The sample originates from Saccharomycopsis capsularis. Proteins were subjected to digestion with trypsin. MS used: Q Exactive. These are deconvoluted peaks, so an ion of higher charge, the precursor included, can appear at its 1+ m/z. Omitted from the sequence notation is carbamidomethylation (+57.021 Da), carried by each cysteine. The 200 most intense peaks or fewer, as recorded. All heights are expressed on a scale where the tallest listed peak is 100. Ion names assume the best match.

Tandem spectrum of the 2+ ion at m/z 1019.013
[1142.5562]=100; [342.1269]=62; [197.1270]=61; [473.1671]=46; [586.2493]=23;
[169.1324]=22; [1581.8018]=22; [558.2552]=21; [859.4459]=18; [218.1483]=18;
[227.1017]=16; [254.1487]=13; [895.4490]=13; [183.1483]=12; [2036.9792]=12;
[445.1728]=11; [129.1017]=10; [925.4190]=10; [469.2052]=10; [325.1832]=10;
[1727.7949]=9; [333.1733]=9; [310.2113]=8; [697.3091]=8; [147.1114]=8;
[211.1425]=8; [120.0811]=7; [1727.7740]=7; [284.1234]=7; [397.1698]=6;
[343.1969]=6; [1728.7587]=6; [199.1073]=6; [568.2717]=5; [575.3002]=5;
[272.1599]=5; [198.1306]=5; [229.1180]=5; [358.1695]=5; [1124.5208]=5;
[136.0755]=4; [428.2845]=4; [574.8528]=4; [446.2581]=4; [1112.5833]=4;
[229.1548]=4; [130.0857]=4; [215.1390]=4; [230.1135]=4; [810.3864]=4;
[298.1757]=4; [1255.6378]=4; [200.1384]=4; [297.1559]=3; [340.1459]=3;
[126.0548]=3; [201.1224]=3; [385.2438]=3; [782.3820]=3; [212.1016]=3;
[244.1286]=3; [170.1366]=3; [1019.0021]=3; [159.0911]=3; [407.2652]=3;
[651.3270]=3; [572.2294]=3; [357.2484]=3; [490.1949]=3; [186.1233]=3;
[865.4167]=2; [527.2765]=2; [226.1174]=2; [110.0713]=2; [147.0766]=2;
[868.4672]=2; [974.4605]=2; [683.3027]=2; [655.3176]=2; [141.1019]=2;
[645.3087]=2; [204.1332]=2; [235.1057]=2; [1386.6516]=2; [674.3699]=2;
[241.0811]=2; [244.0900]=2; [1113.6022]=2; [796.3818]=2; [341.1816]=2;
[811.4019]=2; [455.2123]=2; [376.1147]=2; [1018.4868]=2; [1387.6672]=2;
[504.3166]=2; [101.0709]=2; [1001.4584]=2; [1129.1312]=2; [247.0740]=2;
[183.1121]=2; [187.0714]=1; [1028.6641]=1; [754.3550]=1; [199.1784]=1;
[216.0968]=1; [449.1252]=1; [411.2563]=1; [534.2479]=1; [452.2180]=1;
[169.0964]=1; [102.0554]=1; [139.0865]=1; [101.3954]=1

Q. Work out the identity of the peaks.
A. y1 147.1114, y2 218.1483, y3 333.1733, y4 446.2581, y5 575.3002, y6 674.3699, y8 859.4459, y9 974.4605, y11 1142.5562, y12 1255.6378, y16 1727.7949, b2 197.1270, b3 310.2113, b4 407.2652, b6 651.3270, b7 782.3820, b8 895.4490, y1-H2O 129.1017, y1-NH3 130.0857, y2-H2O 200.1384, y2-NH3 201.1224, a2 169.1324, precursor(2+) 1019.0021, int ADG 244.0900, int PAD 284.1234, int PED 342.1269, int EDM 376.1147, int IPED 455.2123, int PEDM 473.1671, int PADGQV 568.2717, int PEDMI 586.2493, int PIPEDM 683.3027, imm Q 101.0709, imm E 102.0554, a2 isotope 170.1366, b2 isotope 198.1306

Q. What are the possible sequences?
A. VPIPEDMIPADGQVEIDAK, 0.99

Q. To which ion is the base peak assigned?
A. You are looking at y11 at m/z 1142.5562, which corresponds to the last 11 residues (PADGQVEIDAK), charge 1+.